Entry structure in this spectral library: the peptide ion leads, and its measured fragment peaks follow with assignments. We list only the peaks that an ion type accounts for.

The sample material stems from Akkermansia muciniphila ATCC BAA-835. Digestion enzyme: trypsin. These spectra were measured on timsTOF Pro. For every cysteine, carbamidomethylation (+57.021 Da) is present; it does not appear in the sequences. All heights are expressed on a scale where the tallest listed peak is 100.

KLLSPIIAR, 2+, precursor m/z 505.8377
moz=242.189 | i=1 | id=b2
moz=298.175 | i=3 | id=internal-LSP
moz=328.705 | i=1 | id=y6(2+)
moz=338.242 | i=2 | id=b3-17
moz=355.271 | i=9 | id=b3
moz=359.239 | i=4 | id=y3
moz=411.258 | i=4 | id=internal-LLSP
moz=414.304 | i=4 | id=a4
moz=424.293 | i=3 | id=b4-18
moz=425.276 | i=3 | id=b4-17
moz=442.302 | i=5 | id=b4
moz=472.322 | i=3 | id=y4
moz=569.375 | i=48 | id=y5
moz=652.436 | i=2 | id=b6
moz=656.404 | i=51 | id=y6
moz=751.475 | i=4 | id=y7-18
moz=769.488 | i=74 | id=y7
moz=882.566 | i=37 | id=y8
moz=1010.667 | i=100 | id=p
Certainty: high, 99%

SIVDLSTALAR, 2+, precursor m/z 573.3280
moz=201.123 | i=5 | id=b2
moz=300.187 | i=2 | id=b3
moz=328.184 | i=5 | id=internal-IVD
moz=357.214 | i=2 | id=y7-18(2+)
moz=366.225 | i=4 | id=y7(2+)
moz=373.207 | i=7 | id=internal-LSTA
moz=397.205 | i=8 | id=b4-18
moz=415.217 | i=29 | id=b4
moz=430.277 | i=10 | id=y4
moz=464.765 | i=2 | id=y9-17(2+)
moz=500.306 | i=8 | id=a5
moz=510.289 | i=3 | id=b5-18
moz=528.303 | i=12 | id=b5
moz=529.816 | i=2 | id=y10(2+)
moz=531.322 | i=33 | id=y5
moz=597.319 | i=2 | id=b6-18
moz=601.337 | i=3 | id=y6-17
moz=615.330 | i=5 | id=b6
moz=618.353 | i=99 | id=y6
moz=698.373 | i=2 | id=b7-18
moz=713.429 | i=4 | id=y7-18
moz=731.434 | i=37 | id=y7
moz=828.445 | i=3 | id=y8-18
moz=846.466 | i=96 | id=y8
moz=927.525 | i=5 | id=y9-18
moz=945.532 | i=100 | id=y9
Certainty: high, 99%

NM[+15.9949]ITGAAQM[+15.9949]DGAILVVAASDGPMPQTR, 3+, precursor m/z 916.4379
moz=226.117 | i=8 | id=internal-PQ
moz=262.081 | i=6 | id=b2
moz=375.165 | i=4 | id=b3
moz=476.218 | i=5 | id=b4
moz=494.730 | i=5 | id=y9(2+)
moz=501.275 | i=38 | id=y4
moz=521.239 | i=5 | id=y10-18(2+)
moz=587.251 | i=5 | id=b6-17
moz=604.275 | i=10 | id=b6
moz=632.315 | i=10 | id=y5
moz=675.310 | i=6 | id=b7
moz=729.368 | i=24 | id=y6
moz=786.398 | i=37 | id=y7
moz=803.356 | i=7 | id=b8
moz=901.416 | i=22 | id=y8
moz=988.443 | i=24 | id=y9
moz=1059.479 | i=8 | id=y10
moz=1065.430 | i=4 | id=b10
moz=1130.522 | i=12 | id=y11
moz=1193.490 | i=43 | id=b12
moz=1306.575 | i=71 | id=b13
moz=1419.658 | i=100 | id=b14
moz=1518.723 | i=54 | id=b15
Certainty: high, 99%

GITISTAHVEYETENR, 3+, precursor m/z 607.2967
moz=382.202 | i=13 | id=b8-18(2+)
moz=397.179 | i=7 | id=y6-18(2+)
moz=520.239 | i=4 | id=y8(2+)
moz=648.289 | i=6 | id=y5
moz=709.325 | i=7 | id=y12-18(2+)
moz=718.326 | i=43 | id=y12(2+)
moz=766.360 | i=8 | id=b14(2+)
moz=774.869 | i=14 | id=y13(2+)
moz=811.356 | i=18 | id=y6
moz=940.405 | i=1 | id=y7
moz=1649.769 | i=100 | id=y14
Certainty: high, 99%

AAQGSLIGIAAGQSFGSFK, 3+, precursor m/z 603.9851
moz=271.138 | i=6 | id=b3
moz=313.185 | i=5 | id=internal-GIAA
moz=371.226 | i=8 | id=internal-GSLI
moz=381.212 | i=17 | id=y3
moz=387.200 | i=7 | id=a5
moz=397.181 | i=11 | id=b5-18
moz=415.193 | i=14 | id=b5
moz=438.232 | i=38 | id=y4
moz=510.260 | i=20 | id=b6-18
moz=511.248 | i=8 | id=b6-17
moz=528.276 | i=28 | id=b6
moz=567.293 | i=8 | id=y5-18
moz=585.300 | i=38 | id=y5
moz=623.352 | i=6 | id=b7-18
moz=624.331 | i=5 | id=b7-17
moz=672.331 | i=78 | id=y6
moz=698.379 | i=88 | id=b8
moz=793.453 | i=12 | id=b9-18
moz=800.394 | i=22 | id=y7
moz=811.464 | i=22 | id=b9
moz=840.381 | i=5 | id=y8-17
moz=841.391 | i=6 | id=y8-17 M+1
moz=857.410 | i=100 | id=y8
moz=882.502 | i=7 | id=b10
moz=911.421 | i=15 | id=y9-17
moz=928.449 | i=63 | id=y9
moz=999.485 | i=63 | id=y10
moz=1169.584 | i=8 | id=y12
Certainty: high, 99%